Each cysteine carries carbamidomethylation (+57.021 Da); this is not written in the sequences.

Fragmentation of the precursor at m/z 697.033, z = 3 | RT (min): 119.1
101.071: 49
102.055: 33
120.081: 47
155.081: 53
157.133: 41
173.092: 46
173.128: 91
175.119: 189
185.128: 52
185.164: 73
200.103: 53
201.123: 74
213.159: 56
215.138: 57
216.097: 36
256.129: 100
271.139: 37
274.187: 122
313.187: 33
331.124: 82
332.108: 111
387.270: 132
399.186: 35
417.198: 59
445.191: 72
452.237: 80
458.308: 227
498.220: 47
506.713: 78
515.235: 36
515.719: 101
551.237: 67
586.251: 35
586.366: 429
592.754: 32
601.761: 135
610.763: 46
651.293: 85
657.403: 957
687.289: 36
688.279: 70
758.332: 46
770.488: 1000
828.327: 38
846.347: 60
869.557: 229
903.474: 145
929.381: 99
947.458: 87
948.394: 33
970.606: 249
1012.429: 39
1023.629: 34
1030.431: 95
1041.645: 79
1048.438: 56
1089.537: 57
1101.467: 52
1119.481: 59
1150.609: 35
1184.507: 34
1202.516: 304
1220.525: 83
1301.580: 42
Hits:
* TN(deam)DIAGDGTTTATVLAQAIVR (prob. 45%)
* TN(deam)DLAGDGTTTATVLAQAIVR (prob. 45%)
The sequence fits with Ile and with Leu.
Marked peaks, taking the likeliest candidate: 770.488 is y(7) | 657.403 is y(6) | 586.366 is y(5) | 1202.516 is b(13)-H2O | 970.606 is y(9) | 869.557 is y(8) | 458.308 is y(4) | 175.119 is y(1) | 387.270 is y(3) | 274.187 is y(2) | 332.108 is b(3) | 929.381 is b(10)-H2O | 1030.431 is b(11)-H2O | 173.128 is TV-CO internal | 1220.525 is b(13) | 331.124 is GDGT internal | 1041.645 is y(10) | 201.123 is TV internal | 185.164 is VL-CO internal | 445.191 is b(4) | 688.279 is b(7) | 846.347 is b(9) | 1119.481 is b(12) | 417.198 is a(4) | 1048.438 is b(11) | 213.159 is VL internal | 200.103 is AQ internal | 155.081 is TA-H2O internal | 185.128 is IA internal | 1101.467 is b(12)-H2O | 101.071 is imm. Q | 498.220 is b(5)-H2O | 173.092 is TA internal | 1301.580 is b(14)-H2O | 157.133 is IA-CO internal | 828.327 is b(9)-H2O | 271.139 is AQA internal | 1023.629 is y(10)-H2O | 313.187 is LAQ internal

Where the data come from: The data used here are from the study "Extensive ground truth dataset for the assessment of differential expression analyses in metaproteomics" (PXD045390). Digestion enzyme: trypsin. Spectra were recorded on Orbitrap Exploris 480 using HCD fragmentation.